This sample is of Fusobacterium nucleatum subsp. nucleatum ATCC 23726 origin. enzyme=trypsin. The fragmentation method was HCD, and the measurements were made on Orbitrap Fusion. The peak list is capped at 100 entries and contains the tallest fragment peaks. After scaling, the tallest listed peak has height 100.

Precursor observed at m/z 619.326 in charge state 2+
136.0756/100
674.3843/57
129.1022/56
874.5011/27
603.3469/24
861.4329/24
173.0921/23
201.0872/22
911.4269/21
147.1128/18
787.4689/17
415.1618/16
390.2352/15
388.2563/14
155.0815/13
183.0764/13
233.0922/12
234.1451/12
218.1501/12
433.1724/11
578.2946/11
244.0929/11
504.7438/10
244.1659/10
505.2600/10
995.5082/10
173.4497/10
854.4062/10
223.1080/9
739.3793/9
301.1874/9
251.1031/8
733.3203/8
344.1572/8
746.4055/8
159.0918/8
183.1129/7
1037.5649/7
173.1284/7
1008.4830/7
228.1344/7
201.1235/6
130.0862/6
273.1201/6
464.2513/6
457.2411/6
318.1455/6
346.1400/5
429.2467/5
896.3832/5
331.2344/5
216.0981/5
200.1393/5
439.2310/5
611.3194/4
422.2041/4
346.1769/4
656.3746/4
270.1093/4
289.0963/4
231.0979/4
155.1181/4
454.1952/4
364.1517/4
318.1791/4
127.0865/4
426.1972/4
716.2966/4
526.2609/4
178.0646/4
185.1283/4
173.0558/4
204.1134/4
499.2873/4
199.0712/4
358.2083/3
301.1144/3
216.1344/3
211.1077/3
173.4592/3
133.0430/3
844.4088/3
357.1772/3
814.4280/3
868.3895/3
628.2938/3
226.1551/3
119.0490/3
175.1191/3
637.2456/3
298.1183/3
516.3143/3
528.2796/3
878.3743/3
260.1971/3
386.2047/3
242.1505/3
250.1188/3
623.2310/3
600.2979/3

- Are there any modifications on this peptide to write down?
  None.

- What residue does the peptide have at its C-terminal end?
  That is lysine (K).

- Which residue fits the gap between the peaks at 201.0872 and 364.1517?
  The peaks are 163.0645 apart, matching tyrosine (Y) with residue mass 163.0633.

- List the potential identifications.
  EAYSIASQGLAK (99%)

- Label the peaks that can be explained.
  imm(Y) = 136.0756, y7 = 674.3843, y1-18 = 129.1022, y9 = 874.5011, y6 = 603.3469, a2 = 173.0921, b2 = 201.0872, y1 = 147.1128, y8 = 787.4689, y4 = 388.2563, b2-18 = 183.0764, int. YS-18 = 233.0922, y2 = 218.1501, b4-18 = 433.1724, int. YS-28 = 223.1080, int. YS = 251.1031, int. ASQG = 344.1572, y10 = 1037.5649, y2-17 = 201.1235, y1-17 = 130.0862, int. SQG = 273.1201, b3-18 = 346.1400, y3 = 331.2344, int. SQ = 216.0981, y2-18 = 200.1393, y7-18 = 656.3746, b3 = 364.1517, int. IA = 185.1283, y5-17 = 499.2873, y5 = 516.3143, int. SQGL = 386.2047, int. GLA = 242.1505

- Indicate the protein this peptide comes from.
  Tetratricopeptide repeat protein (HMPREF0397_0968, D5RCN3), residues 219 to 230.

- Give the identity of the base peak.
  m/z 136.0756 is assigned as imm(Y), that is, the immonium ion of tyrosine.

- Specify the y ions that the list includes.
  y1, y2, y3, y4, y5, y6, y7, y8, y9 and y10.